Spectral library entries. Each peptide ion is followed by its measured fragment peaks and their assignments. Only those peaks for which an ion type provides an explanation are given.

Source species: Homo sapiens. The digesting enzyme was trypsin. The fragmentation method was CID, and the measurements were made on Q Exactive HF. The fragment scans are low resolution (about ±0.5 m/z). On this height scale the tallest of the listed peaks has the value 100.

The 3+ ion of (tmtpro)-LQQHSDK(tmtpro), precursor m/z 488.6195
{395.86, 25} y4²⁺
{406.42, 39} b4²⁺
{418.36, 12} b1
{449.97, 44} b5²⁺
{451.34, 39} y1
{482.77, 92} parent-H2O³⁺
{507.22, 14} b6²⁺
{566.36, 35} y2
{567.37, 10} y2 13C
{635.44, 5} y3-H2O
{653.44, 100} y3
{674.43, 48} b3
{675.39, 13} b3 13C
{790.50, 6} y4
Match confidence: 99%

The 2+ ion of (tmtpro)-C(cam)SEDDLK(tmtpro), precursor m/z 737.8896
{451.28, 24} y1
{452.25, 4} y1 13C
{465.21, 12} b1
{552.23, 5} b2
{564.34, 100} y2
{565.28, 16} y2 13C
{653.36, 4} a3
{679.46, 49} y3
{680.34, 6} y3 13C
{681.28, 13} b3
{729.00, 42} parent-H2O²⁺
{794.41, 13} y4
{796.38, 48} b4
{797.42, 5} b4 13C
{883.37, 4} a5
{911.31, 97} b5
{912.27, 18} b5 13C
{923.45, 6} y5
{1010.57, 18} y6
{1011.47, 4} y6 13C
{1024.40, 22} b6
Match confidence: 99%

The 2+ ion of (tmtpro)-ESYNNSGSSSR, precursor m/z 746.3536
{434.30, 37} b1
{521.32, 7} b2
{666.39, 9} b3-H2O
{684.37, 10} b3
{694.18, 15} y7
{737.55, 100} parent-H2O²⁺
{798.50, 9} b4
{799.38, 6} b4 13C
{808.37, 13} y8
{912.36, 14} b5
{971.40, 12} y9
{999.45, 17} b6
{1056.56, 10} b7
{1058.45, 56} y10
{1059.42, 11} y10 13C
{1143.46, 7} b8
Match confidence: 99%

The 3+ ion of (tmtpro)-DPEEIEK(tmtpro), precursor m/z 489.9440
{347.36, 25} y3²⁺
{388.30, 22} b4²⁺
{411.84, 6} y4²⁺
{420.30, 5} b1
{433.29, 4} y1-H2O
{444.90, 100} b5²⁺
{451.31, 94} y1
{452.26, 15} y1 13C
{509.14, 53} b6²⁺
{562.35, 4} y2-H2O
{580.35, 85} y2
{581.38, 14} y2 13C
{646.35, 15} b3
{775.36, 78} b4
{776.33, 21} b4 13C
{888.48, 8} b5
{889.43, 4} b5 13C
Match confidence: 90%
Could also be: (tmtpro)-DPEELEK(tmtpro) [5%]

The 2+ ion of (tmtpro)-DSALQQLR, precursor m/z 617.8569
{420.24, 67} b1
{507.27, 7} b2
{544.36, 7} y4
{560.31, 6} b3-H2O
{578.30, 27} b3
{579.20, 11} b3 13C
{609.09, 48} parent-H2O²⁺
{657.41, 5} y5
{691.34, 29} b4
{692.34, 4} b4 13C
{728.45, 7} y6
{815.45, 100} y7
{816.44, 23} y7 13C
{819.43, 21} b5
{930.43, 9} b6-NH3
{947.45, 23} b6
{948.41, 5} b6 13C
{1060.56, 20} b7
{1061.55, 7} b7 13C
Match confidence: 99%

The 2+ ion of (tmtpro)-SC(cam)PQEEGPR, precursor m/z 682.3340
{312.15, 13} y3-NH3
{329.15, 80} y3
{392.19, 19} b1
{440.17, 13} y4-H2O
{458.19, 64} y4
{534.29, 14} b2-H2O
{552.22, 42} b2
{673.28, 95} parent-H2O²⁺
{777.30, 18} b4
{812.43, 47} y7
{906.37, 75} b5
{907.38, 14} b5 13C
{972.39, 36} y8
{1035.46, 100} b6
{1036.48, 15} b6 13C
{1092.52, 25} b7
Match confidence: 99%